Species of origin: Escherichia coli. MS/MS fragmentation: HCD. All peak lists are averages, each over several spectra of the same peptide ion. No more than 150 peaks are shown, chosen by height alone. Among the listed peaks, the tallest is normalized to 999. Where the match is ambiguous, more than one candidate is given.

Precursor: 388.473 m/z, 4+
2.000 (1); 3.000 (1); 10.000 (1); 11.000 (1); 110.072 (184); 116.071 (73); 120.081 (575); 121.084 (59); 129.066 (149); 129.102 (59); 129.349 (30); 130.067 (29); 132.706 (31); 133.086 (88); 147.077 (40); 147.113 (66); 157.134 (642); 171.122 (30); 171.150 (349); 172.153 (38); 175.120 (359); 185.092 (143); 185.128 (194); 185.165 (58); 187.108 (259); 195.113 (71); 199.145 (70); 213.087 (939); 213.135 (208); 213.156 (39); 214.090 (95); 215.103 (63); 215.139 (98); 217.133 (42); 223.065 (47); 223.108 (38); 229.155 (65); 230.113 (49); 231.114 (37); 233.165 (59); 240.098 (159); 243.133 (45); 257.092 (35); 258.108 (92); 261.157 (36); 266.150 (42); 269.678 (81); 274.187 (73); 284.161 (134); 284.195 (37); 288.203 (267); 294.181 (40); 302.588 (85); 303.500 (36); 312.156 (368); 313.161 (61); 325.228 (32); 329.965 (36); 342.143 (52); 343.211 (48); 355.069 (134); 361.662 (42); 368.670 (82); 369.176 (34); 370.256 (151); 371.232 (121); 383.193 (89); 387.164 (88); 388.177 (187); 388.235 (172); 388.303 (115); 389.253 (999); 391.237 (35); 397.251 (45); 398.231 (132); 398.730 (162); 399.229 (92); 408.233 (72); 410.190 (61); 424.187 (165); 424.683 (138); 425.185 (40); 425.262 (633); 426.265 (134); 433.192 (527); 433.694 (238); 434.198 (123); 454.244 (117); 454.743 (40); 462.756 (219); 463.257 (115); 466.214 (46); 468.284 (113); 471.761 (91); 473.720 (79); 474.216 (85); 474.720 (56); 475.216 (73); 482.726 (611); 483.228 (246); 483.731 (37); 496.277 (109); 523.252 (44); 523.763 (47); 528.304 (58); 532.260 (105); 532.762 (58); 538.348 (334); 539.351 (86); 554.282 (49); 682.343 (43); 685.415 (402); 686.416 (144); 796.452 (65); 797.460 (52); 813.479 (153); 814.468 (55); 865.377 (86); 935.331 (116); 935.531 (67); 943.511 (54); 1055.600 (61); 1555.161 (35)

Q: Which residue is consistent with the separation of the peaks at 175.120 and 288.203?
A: Difference 113.083, in line with leucine or isoleucine (L/I) (residue mass 113.084).

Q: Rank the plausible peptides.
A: ALPDVLEQFIHLR (99%)

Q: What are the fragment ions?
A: 110.072 [immonium H] | 120.081 [immonium F] | 121.084 [immonium F+i] | 157.134 [a2] | 175.120 [y1] | 185.128 [b2] | 213.135 [y3^2] | 269.678 [y4^2] | 288.203 [y2] | 312.156 [int(PDV)] | 313.161 [int(PDV)+i] | 343.211 [y5^2] | 398.730 [y6-17^2] | 399.229 [y6-17^2+i] | 408.233 [y3-17] | 425.262 [y3] | 426.265 [y3+i] | 462.756 [y7-18^2] | 463.257 [y7-18^2+i] | 468.284 [a5] | 471.761 [y7^2] | 496.277 [b5] | 528.304 [y8^2] | 538.348 [y4] | 539.351 [y4+i] | 554.282 [int(PDVLE)] | 682.343 [int(PDVLEQ)] | 685.415 [y5] | 686.416 [y5+i] | 796.452 [y6-17] | 797.460 [y6-17+i] | 813.479 [y6] | 814.468 [y6+i] | 1055.600 [y8]

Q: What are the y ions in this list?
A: y1, y2, y3, y4, y5, y6, y7 and y8.

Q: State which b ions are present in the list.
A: b2 and b5.

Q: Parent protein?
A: ATP synthase subunit delta (atpH, P0ABA4), residues 88 to 100.